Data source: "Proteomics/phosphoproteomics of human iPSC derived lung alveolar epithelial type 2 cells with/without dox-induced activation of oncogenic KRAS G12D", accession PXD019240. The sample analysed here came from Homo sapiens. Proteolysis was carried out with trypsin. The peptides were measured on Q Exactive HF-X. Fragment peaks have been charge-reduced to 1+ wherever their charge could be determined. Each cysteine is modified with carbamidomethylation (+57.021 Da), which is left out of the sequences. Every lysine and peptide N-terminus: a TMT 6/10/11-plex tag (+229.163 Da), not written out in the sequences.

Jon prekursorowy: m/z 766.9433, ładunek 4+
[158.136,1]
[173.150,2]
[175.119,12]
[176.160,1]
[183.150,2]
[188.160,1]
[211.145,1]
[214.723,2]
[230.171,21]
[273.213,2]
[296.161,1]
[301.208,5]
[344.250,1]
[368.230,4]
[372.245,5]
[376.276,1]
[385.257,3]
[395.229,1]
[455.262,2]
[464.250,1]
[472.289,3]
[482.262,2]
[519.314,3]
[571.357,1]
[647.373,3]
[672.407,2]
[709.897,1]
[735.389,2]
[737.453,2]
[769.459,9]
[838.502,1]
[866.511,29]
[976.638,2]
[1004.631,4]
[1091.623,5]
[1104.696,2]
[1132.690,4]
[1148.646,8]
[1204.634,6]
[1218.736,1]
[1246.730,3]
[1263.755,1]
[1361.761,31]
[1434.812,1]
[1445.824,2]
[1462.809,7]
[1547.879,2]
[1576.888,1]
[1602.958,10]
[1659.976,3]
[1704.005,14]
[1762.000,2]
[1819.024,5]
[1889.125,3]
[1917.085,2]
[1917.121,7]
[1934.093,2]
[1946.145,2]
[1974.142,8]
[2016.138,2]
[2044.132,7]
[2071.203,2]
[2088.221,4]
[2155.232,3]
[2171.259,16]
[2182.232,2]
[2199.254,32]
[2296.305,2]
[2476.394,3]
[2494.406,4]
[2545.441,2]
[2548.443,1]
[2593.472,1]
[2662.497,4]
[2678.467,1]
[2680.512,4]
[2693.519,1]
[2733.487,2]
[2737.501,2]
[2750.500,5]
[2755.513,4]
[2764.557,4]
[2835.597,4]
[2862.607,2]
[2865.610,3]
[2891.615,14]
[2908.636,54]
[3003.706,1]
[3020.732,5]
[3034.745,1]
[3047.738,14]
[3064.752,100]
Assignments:
mz,ion
175.119,y1 +R
385.257,y3 +PI
472.289,y4 +S
571.357,y5 +V
672.407,y6 +T
769.459,y7 +P
866.511,y8 +P
1091.623,y10 +PQ
1148.646,y11 +G
1602.958,y13 +PK
1704.005,y14 +T
1819.024,y15 +D
2693.519,y20
2764.557,y21 +A
301.208,b1 +A
372.245,b2 +A
519.314,b3 +F
647.373,b4 +Q
1004.631,b5 +K
1132.690,b6 +Q
1246.730,b7 +N
1361.761,b8 +D
1462.809,b9 +T
1917.121,b11 +PK
1974.142,b12 +G
2071.203,b13 +P
2199.254,b14 +Q
2296.305,b15 +P
2494.406,b17 +PT
2593.472,b18 +V
2680.512,b19 +S
1445.824,b21++ +PI
368.230,y3-NH3
455.262,y4-NH3
2182.232,b14-NH3
2476.394,b17-H2O
2662.497,b19-H2O
273.213,a1
344.250,a2
976.638,a5
1104.696,a6
1218.736,a7
1434.812,a9
1889.125,a11
1946.145,a12
2171.259,a14
3064.752,p
183.150,internal-PI-CO
211.145,internal-PI
296.161,internal-PPT
395.229,internal-PPTV
482.262,internal-PPTVS
737.453,internal-PKGPQ
230.171,intact tag
Candidates, best first:
- AAFQKQNDTPKGPQPPTVSPIR (confidence 99%)
Mods: only the fixed ones | Calculated mass: 3063.7438 Da | Bonds covered: 19 of 21 | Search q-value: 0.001 | From protein: 28S rRNA (cytosine(4447)-C(5))-methyltransferase (NOP2, P46087)